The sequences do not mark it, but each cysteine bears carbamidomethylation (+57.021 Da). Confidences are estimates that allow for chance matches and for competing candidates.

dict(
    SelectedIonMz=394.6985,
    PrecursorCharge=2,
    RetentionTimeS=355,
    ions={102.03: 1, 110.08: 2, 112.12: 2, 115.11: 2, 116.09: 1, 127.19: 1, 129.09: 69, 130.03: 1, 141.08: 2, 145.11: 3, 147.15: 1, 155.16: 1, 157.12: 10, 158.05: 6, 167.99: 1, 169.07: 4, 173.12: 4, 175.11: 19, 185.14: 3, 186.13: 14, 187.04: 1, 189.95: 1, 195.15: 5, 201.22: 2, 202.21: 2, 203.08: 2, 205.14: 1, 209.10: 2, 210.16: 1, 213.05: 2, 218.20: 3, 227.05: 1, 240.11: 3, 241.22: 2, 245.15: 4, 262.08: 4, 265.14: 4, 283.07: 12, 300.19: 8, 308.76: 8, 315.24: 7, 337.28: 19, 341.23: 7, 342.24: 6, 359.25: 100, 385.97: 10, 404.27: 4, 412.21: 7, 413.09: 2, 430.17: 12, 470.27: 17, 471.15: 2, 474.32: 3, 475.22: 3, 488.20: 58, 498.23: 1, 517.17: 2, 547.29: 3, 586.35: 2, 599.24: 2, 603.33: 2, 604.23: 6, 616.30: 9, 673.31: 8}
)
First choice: DSVQPSR 80% / another sequence or form 20%
Measured neutral mass: 787.382 Da
What each peak is:
- y1-18, 157.12
- y1 or a2, 175.11
- b2-18, 185.14
- y2-17, 245.15
- y2, 262.08
- y6^2, 337.28
- y3-18, 341.23
- y3, 359.25
- p-18^2, 385.97
- b4-18, 412.21
- b4, 430.17
- y4-17, 470.27
- y4-17 iso1, 471.15
- y6, 673.31

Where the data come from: Protein digestion was performed with trypsin. Source instrument: Orbitrap Fusion Lumos. Fragments were measured at unit resolution, so match them within 0.5 m/z.